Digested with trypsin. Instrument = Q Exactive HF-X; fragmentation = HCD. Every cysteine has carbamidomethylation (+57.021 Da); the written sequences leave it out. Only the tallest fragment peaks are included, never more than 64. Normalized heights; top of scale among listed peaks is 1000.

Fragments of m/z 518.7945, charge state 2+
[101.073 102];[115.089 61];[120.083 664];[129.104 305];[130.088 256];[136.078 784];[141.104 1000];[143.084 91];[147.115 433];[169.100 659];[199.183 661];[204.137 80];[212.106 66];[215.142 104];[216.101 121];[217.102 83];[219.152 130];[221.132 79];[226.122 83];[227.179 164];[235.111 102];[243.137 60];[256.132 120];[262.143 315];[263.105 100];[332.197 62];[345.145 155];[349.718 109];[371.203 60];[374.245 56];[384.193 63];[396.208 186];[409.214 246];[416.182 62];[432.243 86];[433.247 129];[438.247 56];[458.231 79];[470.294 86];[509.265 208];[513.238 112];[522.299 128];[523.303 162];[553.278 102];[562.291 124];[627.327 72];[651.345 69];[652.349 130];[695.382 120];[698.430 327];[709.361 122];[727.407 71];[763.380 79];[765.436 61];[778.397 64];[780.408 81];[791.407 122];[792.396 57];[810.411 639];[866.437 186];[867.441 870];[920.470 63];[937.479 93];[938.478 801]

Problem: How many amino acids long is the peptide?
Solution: 9 amino acid residues.

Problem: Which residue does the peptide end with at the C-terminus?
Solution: Lysine, written K.

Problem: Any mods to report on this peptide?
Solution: Nope.

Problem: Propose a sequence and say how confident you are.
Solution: LITFETQGK
Confidence in the match: 0.99

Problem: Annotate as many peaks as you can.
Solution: 101.073 Imm-Q, 120.083 Imm-F, 129.104 y1-H2O, 130.088 y1-NH3, 147.115 y1, 199.183 a2, 204.137 y2, 227.179 b2, 332.197 y3, 416.182 int(ETQG), 433.247 y4, 562.291 y5, 709.361 y6, 792.396 y7-H2O, 810.411 y7